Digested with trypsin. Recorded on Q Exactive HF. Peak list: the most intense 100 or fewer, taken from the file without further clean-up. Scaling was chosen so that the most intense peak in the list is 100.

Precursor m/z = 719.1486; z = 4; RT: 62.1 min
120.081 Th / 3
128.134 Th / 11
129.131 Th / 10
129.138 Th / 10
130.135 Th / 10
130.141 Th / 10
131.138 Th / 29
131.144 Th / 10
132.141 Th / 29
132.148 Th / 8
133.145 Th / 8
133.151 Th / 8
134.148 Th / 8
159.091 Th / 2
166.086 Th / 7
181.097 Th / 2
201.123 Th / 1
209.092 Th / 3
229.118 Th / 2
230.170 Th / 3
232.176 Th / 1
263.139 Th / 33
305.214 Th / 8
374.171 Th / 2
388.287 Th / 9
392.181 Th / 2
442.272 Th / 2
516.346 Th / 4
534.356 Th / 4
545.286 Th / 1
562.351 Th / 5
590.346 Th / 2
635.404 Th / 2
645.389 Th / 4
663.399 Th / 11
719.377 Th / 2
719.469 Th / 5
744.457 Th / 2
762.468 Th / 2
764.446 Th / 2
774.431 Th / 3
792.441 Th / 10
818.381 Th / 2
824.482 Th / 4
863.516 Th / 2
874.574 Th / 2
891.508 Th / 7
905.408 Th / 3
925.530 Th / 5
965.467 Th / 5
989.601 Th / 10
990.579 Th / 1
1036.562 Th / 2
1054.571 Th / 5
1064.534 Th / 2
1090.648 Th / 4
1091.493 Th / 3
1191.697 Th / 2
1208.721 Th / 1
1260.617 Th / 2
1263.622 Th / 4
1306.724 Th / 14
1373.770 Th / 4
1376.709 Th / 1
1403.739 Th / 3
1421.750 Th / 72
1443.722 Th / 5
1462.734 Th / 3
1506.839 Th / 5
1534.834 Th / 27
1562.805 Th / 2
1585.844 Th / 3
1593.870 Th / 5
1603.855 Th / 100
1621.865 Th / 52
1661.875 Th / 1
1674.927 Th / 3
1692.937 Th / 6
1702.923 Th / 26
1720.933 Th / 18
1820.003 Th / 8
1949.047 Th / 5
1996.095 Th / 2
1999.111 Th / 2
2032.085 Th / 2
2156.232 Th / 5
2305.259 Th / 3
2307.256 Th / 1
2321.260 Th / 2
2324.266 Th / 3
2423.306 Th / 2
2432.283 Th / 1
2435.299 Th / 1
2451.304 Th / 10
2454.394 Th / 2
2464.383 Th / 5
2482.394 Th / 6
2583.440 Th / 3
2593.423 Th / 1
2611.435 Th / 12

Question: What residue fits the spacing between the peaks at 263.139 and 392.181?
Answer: The spacing comes out at 129.042. That corresponds to glutamate (E), residue mass 129.043.

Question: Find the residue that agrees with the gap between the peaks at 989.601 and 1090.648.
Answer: Here the gap is 101.047, a match for threonine (T) with its residue mass of 101.048.

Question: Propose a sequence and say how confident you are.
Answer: (tmtpro)-HK(tmtpro)DTTDDLSVVETK(tmtpro)EPF, probability 99%

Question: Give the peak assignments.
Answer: 120.08 is Imm-F, 128.13 is tag reporter, 129.13 is tag reporter, 129.14 is tag reporter, 130.14 is tag reporter, 130.14 is tag reporter, 131.14 is tag reporter, 131.14 is tag reporter, 132.14 is tag reporter, 132.15 is tag reporter, 133.15 is tag reporter, 133.15 is tag reporter, 134.15 is tag reporter, 166.09 is y1, 201.12 is int. LS, 229.12 is int. DL, 263.14 is y2, 305.21 is whole tag, 374.17 is y3-H2O, 392.18 is y3, 442.27 is b1, 516.35 is int. TK(tmtpro)-H2O, 534.36 is int. TK(tmtpro), 562.35 is int. K(tmtpro)E, 645.39 is int. ETK(tmtpro)-H2O, 663.40 is int. ETK(tmtpro), 762.47 is int. VETK(tmtpro), 792.44 is int. ETK(tmtpro)E, 824.48 is y4, 874.57 is b2, 925.53 is y5, 989.60 is b3, 1036.56 is y6-H2O, 1054.57 is y6, 1090.65 is b4, 1191.70 is b5, 1306.72 is b6, 1403.74 is b7-H2O, 1421.75 is b7, 1506.84 is a8, 1534.83 is b8, 1593.87 is a9, 1603.86 is b9-H2O, 1621.87 is b9, 1692.94 is a10, 1702.92 is b10-H2O, 1720.93 is b10, 1820.00 is b11, 1949.05 is b12, 2032.09 is b13-H2O, 2432.28 is y16, 2454.39 is a14, 2464.38 is b14-H2O, 2482.39 is b14, 2583.44 is a15, 2593.42 is b15-H2O, 2611.44 is b15

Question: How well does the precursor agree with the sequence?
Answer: The theoretical m/z is 719.1483, which gives an error of +0.5 ppm.